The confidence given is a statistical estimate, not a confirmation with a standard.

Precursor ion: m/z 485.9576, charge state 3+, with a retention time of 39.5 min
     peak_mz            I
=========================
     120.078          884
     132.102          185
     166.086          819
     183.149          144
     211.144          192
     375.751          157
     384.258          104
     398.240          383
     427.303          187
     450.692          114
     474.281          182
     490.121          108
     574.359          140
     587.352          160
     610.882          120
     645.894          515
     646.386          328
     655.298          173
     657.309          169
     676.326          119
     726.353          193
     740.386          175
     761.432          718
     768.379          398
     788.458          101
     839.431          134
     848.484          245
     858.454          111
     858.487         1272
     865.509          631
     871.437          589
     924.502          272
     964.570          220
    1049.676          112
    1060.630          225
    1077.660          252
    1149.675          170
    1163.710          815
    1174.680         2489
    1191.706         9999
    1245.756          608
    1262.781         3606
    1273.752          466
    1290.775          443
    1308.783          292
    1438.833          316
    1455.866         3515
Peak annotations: 166.086 y1 +F, 375.751 b6(2+), 865.509 b7 +D, 964.570 b8 +V, 1077.660 b9 +I, 1191.706 b10 +N, 1290.775 b11 +V, 645.894 b11(2+), 848.484 b7-NH3, 474.281 b8-NH3(2+), 1060.630 b9-NH3, 1174.680 b10-NH3, 587.352 b10-H2O(2+), 1273.752 b11-NH3, 1163.710 a10, 1262.781 a11, 120.078 Imm-F
Putative peptide: APRRIRDVINVF 99%
PTMs: none; Chemical formula: C65H110N22O16; Theoretical neutral mass: 1454.8470 Da; Precursor mass error: +2.7 ppm; Share of listed intensity explained: 66%; Cleavages seen: 6 of 11; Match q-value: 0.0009; Residues whose order the peaks leave open: A1-R6

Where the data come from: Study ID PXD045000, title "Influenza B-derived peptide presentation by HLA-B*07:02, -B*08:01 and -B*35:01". The sample comes from Homo sapiens. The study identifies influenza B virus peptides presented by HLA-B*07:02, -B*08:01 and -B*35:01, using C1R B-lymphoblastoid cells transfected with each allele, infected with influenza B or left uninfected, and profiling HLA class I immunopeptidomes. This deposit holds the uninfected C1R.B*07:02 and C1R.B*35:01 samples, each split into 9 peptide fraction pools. Experimental condition: strain: C1R.B*07:02; material: B-lymphoblastoid cells; genotype: transfected with HLA-B*07:02; treatment: uninfected; extract: HLA class I peptides immunopurified with W6/32 antibody; fraction: pool 4. Protease: none. Instrument = Q Exactive.